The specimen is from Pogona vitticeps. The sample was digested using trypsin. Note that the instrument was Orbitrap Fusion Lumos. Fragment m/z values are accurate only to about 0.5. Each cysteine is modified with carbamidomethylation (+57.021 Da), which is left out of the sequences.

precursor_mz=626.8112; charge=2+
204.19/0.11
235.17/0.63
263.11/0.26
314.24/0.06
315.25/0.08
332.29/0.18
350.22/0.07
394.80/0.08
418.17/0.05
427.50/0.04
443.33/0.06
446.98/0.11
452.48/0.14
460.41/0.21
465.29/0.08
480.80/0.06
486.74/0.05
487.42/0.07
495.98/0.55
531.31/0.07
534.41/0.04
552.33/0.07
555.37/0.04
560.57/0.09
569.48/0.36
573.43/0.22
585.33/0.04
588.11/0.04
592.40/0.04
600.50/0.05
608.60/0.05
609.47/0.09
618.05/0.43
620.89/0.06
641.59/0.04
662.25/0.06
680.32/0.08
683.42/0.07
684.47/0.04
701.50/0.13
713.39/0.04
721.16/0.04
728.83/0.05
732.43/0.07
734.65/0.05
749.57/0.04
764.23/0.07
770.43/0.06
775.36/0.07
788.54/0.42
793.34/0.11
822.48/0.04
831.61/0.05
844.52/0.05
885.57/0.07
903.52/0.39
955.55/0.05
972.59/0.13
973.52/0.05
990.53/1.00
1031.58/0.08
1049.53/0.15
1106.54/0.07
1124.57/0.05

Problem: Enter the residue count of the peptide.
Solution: 11 residues.

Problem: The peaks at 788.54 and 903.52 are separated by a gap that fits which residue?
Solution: That is a gap of 114.98, so it matches aspartate (D) (residue mass 115.03).

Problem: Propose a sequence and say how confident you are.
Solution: DFSDSQLKQGK (0.99)

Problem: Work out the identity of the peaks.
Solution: y9 990.53; a2 235.17; y9 2+ 495.98; prec-H2O 2+ 618.05; y7 788.54; y8 903.52; y10 2+ 569.48; b2 263.11; y5 573.43; y4 460.41; y3 332.29; b9 1049.53; y8 2+ 452.48; y9-H2O 972.59; y6 701.50; b7 793.34; y2 204.19; y10-H2O 2+ 560.57; b4 465.29; y3-NH3 315.25; y7 2+ 394.80; b6 680.32; b9-H2O 1031.58; b10 1106.54; b5 552.33; b3 350.22; y8-H2O 885.57; b7-H2O 775.36; y3-H2O 314.24; y7-H2O 770.43; b6-H2O 662.25; y5-H2O 555.37

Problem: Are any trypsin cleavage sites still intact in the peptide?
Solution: Total missed: 1 (after K8).

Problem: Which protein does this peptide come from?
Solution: Transgelin (TAGLN, A0ABM5EQP8), residues 183 to 193.